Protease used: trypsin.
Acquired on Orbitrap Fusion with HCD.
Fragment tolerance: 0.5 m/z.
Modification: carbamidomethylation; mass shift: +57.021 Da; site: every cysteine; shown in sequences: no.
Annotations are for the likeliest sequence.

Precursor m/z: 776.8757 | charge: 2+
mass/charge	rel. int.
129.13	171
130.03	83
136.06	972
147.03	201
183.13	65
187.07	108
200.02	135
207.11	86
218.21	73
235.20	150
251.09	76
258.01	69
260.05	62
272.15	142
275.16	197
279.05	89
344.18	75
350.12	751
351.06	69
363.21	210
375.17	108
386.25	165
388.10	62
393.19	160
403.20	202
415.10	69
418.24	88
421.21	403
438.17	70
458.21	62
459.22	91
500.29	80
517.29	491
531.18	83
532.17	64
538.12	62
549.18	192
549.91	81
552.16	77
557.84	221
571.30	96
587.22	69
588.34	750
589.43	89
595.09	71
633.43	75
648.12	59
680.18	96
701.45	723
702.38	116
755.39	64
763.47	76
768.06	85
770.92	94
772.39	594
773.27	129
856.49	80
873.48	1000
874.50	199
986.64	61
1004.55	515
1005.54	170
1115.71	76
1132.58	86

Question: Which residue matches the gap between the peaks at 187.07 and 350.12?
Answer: The step is 163.05; tyrosine (Y) has residue mass 163.06 and matches it.

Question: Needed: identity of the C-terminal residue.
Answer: Residue: lysine (K).

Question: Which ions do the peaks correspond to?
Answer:
mz,ion
147.03,y1
218.21,y2
275.16,y3
517.29,y5
588.34,y6
701.45,y7
772.39,y8
873.48,y9
1004.55,y10
1132.58,y11
187.07,b2
350.12,b3
421.21,b4
549.18,b5
680.18,b6
129.13,y1-H2O
386.25,y4-NH3
500.29,y5-NH3
571.30,y6-NH3
755.39,y8-NH3
856.49,y9-NH3
986.64,y10-H2O
557.84,y11-H2O(2+)
531.18,b5-H2O
393.19,a4
403.20,y4 or b4-H2O
768.06,parent-H2O(2+)
136.06,Imm-Y
351.06,b3 isotope
589.43,y6 isotope
702.38,y7 isotope
773.27,y8 isotope
874.50,y9 isotope
1005.54,y10 isotope

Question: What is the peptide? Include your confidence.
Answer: ADYAQMTALANQGAK (0.99)

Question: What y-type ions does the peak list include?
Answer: y1, y2, y3, y5, y6, y7, y8, y9, y10 and y11.

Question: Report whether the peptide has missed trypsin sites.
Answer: None present.

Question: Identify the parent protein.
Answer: M2 family metallopeptidase (N4G62_06125, A0ABU5LNV3, Sphingomonas sanguinis), residues 191 to 205.

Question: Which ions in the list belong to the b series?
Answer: b2, b3, b4, b5 and b6.